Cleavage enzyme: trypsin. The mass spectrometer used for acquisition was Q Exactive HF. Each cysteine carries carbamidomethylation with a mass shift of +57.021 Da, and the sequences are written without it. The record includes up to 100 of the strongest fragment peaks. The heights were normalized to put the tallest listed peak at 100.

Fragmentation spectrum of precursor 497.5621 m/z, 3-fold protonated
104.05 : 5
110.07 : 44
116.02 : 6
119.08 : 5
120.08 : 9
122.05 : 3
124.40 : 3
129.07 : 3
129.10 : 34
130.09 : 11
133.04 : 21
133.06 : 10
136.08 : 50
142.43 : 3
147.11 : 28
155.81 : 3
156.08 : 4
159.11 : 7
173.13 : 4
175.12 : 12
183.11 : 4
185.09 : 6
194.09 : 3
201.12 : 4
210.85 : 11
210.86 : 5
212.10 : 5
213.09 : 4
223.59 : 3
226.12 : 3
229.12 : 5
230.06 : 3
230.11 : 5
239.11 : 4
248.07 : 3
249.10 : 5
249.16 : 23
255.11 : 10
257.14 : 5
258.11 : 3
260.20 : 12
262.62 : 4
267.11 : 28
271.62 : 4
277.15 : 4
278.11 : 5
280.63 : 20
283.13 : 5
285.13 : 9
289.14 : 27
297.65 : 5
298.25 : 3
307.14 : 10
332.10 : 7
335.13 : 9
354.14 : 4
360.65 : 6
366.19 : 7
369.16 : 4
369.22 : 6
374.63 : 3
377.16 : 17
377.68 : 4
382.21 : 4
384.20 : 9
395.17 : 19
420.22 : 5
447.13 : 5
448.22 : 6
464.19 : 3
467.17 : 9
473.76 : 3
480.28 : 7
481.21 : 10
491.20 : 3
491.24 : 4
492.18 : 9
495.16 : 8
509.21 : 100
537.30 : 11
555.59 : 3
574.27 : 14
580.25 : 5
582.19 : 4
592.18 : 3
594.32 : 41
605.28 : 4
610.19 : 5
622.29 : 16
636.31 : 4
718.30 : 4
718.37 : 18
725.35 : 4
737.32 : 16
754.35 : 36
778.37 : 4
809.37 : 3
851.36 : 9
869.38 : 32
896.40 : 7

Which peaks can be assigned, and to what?
immonium H 110.07; y1-H2O 129.10; y1-NH3 130.09; immonium C(cam) 133.04; immonium Y 136.08; y1 147.11; internal ID-CO 201.12; internal ID 229.12; internal EQ-CO 230.11; a2 239.11; b2-H2O 249.10; internal YI-CO 249.16; b4++ 255.11; internal EQ 258.11; y2 260.20; b2 267.11; internal YI 277.15; internal GGY 278.11; internal CGGG 332.10; internal GGGY 335.13; b6-NH3++ 360.65; b6++ 369.16; b3-H2O 377.16; y7++ 377.68; b3 395.17; y4 480.28; a4 481.21; b4-H2O 491.20; b4-NH3 492.18; b4 509.21; y5 537.30; y6 594.32; b5 622.29; b6 737.32; y7 754.35; y8-H2O 851.36; y8 869.38

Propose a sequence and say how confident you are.
HEQNIDCGGGYIK, very strong, 99%